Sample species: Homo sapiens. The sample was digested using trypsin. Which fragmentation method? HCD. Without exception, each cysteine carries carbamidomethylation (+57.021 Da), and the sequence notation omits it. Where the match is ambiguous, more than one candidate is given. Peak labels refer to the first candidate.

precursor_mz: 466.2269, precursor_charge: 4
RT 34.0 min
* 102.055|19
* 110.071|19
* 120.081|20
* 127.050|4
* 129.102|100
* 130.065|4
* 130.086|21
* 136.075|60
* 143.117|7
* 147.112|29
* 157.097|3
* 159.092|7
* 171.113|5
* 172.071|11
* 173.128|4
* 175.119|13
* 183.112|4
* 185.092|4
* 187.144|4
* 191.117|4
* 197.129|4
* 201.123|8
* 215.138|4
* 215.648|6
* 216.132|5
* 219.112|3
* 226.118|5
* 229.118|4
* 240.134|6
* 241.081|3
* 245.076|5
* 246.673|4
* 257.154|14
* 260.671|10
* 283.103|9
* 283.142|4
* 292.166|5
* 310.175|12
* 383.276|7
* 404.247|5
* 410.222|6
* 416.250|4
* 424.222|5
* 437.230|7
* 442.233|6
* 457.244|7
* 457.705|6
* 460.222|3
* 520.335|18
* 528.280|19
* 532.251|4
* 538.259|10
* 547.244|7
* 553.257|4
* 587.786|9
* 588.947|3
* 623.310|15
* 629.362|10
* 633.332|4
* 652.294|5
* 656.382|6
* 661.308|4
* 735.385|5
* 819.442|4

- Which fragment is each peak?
  m/z 147.112: y1 +K
m/z 310.175: y2 +Y
m/z 457.244: y3 +F
m/z 528.280: y4 +A
m/z 656.382: y5 +K
m/z 819.442: y6 +Y
m/z 410.222: y6++
m/z 532.251: y8++ +DE
m/z 588.947: y14+++
m/z 185.092: b2 +PS
m/z 157.097: b3++ +K
m/z 442.233: b4 +E
m/z 457.705: b8++
m/z 129.102: y1-H2O
m/z 130.086: y1-NH3
m/z 292.166: y2-H2O
m/z 652.294: y10-H2O++
m/z 424.222: b4-H2O
m/z 102.055: immonium E
m/z 120.081: immonium F
m/z 136.075: immonium Y

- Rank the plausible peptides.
  PSKEVEEDEYKAFYK, probability 0.99

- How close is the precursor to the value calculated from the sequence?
  Calculation gives m/z 466.2268, hence an error of +0.2 ppm.